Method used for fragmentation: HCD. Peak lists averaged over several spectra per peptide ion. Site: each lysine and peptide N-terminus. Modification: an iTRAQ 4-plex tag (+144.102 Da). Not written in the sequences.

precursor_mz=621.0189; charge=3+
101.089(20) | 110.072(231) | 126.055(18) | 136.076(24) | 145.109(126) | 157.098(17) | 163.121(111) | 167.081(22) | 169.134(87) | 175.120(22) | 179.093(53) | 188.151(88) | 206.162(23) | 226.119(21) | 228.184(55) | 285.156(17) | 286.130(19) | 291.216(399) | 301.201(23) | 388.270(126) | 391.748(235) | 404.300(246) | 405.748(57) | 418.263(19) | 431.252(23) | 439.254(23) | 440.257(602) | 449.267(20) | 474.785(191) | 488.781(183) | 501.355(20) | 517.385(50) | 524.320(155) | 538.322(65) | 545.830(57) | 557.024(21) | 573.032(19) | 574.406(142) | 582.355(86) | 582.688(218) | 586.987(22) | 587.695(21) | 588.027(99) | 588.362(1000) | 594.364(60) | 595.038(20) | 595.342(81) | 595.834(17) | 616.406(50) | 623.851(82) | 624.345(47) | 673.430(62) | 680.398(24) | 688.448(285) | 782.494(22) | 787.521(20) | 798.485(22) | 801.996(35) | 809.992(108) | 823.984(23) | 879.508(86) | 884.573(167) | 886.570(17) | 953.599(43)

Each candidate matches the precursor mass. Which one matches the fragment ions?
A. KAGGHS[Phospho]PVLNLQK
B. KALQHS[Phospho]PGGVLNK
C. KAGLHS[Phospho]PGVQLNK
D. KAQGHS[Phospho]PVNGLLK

D - KAQGHS[Phospho]PVNGLLK. For the b and y ions, the match counts are 1 for A, 1 for B, 1 for C and 10 for D.

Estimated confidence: 99%
Ion assignments: 588.362 p-H3PO4 3+, 440.257 b6-H3PO4 2+, 291.216 y1, 688.448 y5, 404.300 y2, 110.072 imm. H, 488.781 b7-H3PO4 2+, 884.573 y7, 574.406 y4, 145.109 tag ion, 879.508 b6-H3PO4, 623.851 b10-H3PO4 2+, 595.342 b9-H3PO4 2+, 538.322 b8-H3PO4 2+, 673.430 b4, 594.364 internal-PVNGLL, 405.748 b5 2+, 545.830 y9-H3PO4 2+, 517.385 y3, 616.406 b3, 624.345 b10-H3PO4 2+ isotope, 953.599 y8-H3PO4, 680.398 b11-H3PO4 2+, 787.521 y6, 285.156 internal-NGL, 595.834 b9-H3PO4 2+ isotope